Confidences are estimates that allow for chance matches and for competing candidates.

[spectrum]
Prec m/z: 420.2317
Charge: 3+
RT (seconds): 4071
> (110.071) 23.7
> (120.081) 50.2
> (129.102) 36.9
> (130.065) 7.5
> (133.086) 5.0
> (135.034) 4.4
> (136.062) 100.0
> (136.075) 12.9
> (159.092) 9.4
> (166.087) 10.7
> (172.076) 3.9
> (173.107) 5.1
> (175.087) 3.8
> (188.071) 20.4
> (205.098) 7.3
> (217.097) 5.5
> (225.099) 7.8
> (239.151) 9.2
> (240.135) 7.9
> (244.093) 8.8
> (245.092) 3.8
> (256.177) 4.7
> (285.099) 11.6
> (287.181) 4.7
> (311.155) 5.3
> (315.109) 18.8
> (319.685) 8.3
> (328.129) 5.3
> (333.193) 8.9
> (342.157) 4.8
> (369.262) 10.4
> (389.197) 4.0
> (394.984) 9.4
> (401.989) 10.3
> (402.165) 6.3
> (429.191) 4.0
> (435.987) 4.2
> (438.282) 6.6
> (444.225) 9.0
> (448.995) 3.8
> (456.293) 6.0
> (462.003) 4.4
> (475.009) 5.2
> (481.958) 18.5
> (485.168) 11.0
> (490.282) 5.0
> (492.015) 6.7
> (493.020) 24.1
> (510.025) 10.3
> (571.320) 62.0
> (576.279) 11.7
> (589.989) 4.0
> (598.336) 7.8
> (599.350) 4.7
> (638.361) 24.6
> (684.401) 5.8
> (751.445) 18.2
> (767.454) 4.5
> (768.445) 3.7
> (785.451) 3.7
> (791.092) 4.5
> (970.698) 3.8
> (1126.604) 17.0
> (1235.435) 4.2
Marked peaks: 110.07 imm H, 120.08 imm F, 166.09 y1, 319.69 b6++, 490.28 b9++, 638.36 b6, 751.45 b7
ID: KSLTAHIVENF (fairly confident)
Elemental formula: C57H91N15O17; Monoisotopic mass: 1257.6717 Da; Error: +1.2 ppm; Cleavages seen: 4 of 10; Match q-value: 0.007; Species: Homo sapiens
Likely co-fragmented peptide: RVLSDLDQKW (3+, m/z 420.56): 205.10 y1, 256.18 b2, 333.19 y2, 369.26 b3, 456.29 b4, 571.32 b5, 576.28 y4, 684.40 b6

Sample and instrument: The sample derives from Homo sapiens. Conditions of this sample: material: primary tumor tissue (colon); clinical group: colorectal adenocarcinoma; extract: HLA class I peptides (W6/32 immunoprecipitation). No enzymatic digestion preceded the measurement of these peptides. Instrument = Orbitrap Ascend.